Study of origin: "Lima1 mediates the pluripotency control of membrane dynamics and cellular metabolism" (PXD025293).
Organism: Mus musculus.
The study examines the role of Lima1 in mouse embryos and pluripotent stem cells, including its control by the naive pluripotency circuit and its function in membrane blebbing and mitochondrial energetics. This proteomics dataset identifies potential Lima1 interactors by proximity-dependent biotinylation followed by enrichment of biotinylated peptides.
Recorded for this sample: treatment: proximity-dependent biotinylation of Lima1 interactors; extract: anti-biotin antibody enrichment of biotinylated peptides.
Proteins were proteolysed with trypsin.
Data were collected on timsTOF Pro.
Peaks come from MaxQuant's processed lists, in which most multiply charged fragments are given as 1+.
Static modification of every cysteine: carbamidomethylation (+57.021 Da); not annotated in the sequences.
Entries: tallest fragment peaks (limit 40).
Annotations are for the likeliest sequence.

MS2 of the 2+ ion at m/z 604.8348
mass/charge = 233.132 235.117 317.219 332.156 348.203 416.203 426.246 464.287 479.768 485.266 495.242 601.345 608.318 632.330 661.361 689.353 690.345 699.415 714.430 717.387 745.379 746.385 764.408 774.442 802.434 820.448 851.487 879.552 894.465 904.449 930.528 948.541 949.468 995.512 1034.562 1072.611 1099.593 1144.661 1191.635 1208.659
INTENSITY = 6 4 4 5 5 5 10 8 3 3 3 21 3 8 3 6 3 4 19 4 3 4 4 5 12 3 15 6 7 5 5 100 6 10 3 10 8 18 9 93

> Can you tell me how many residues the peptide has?
A total of 10 residues.

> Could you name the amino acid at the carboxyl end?
It is lysine (K).

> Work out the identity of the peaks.
a2+ (233.132) | int(PH) (235.117) | y3+ (317.219) | int(LPH) (348.203) | y7++ (426.246) | y4+ (464.287) | b4+ (495.242) | y5+ (601.345) | b5+ (608.318) | int(PHLHF) (632.330) | int(PHLHFG) (689.353) | y6+ (714.430) | a6+ (717.387) | b6+ (745.379) | y7+ (851.487) | y8+ (948.541) | b8+ (949.468) | parent+ (1208.659)

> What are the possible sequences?
#1 M(+15.99)LPHLHFGLK (confidence 0.99)

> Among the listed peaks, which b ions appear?
b4, b5, b6 and b8.